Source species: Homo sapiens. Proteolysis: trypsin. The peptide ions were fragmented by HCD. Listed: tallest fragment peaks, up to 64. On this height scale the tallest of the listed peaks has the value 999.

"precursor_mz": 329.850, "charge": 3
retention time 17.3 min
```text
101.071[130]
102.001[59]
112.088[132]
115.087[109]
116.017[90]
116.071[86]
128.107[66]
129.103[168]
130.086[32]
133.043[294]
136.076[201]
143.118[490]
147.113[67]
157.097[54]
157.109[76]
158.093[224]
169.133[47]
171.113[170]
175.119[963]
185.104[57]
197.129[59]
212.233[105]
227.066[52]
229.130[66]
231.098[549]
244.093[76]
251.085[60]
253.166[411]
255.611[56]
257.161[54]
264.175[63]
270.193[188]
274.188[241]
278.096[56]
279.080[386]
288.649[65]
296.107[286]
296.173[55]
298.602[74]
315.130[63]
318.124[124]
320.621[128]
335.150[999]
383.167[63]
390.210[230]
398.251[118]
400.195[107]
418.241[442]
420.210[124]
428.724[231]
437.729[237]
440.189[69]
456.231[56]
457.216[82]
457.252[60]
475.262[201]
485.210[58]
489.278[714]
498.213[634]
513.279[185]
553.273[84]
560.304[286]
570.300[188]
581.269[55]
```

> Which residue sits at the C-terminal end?
R, arginine.

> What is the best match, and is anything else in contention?
LRQDGSGVR
Confidence in the match: 99%

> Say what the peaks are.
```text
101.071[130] Imm-Q
102.001[59] unassigned
112.088[132] Imm-R-NH3
115.087[109] unassigned
116.017[90] unassigned
116.071[86] unassigned
128.107[66] unassigned
129.103[168] unassigned
130.086[32] unassigned
133.043[294] unassigned
136.076[201] unassigned
143.118[490] unassigned
147.113[67] unassigned
157.097[54] unassigned
157.109[76] y1-H2O
158.093[224] y1-NH3
169.133[47] unassigned
171.113[170] unassigned
175.119[963] y1
185.104[57] unassigned
197.129[59] unassigned
212.233[105] unassigned
227.066[52] unassigned
229.130[66] y5-H2O^2
231.098[549] unassigned
244.093[76] unassigned
251.085[60] unassigned
253.166[411] b2-NH3
255.611[56] unassigned
257.161[54] y2-NH3
264.175[63] unassigned
270.193[188] b2
274.188[241] y2
278.096[56] unassigned
279.080[386] unassigned
288.649[65] unassigned
296.107[286] unassigned
296.173[55] unassigned
298.602[74] unassigned
315.130[63] unassigned
318.124[124] unassigned
320.621[128] unassigned
335.150[999] unassigned
383.167[63] unassigned
390.210[230] unassigned
398.251[118] b3
400.195[107] int(RQD)
418.241[442] y4
420.210[124] unassigned
428.724[231] y8-H2O^2
437.729[237] y8^2
440.189[69] unassigned
456.231[56] unassigned
457.216[82] int(RQDG)
457.252[60] y5-H2O
475.262[201] y5
485.210[58] unassigned
489.278[714] unassigned
498.213[634] unassigned
513.279[185] b4
553.273[84] b5-NH3
560.304[286] unassigned
570.300[188] b5
581.269[55] unassigned
```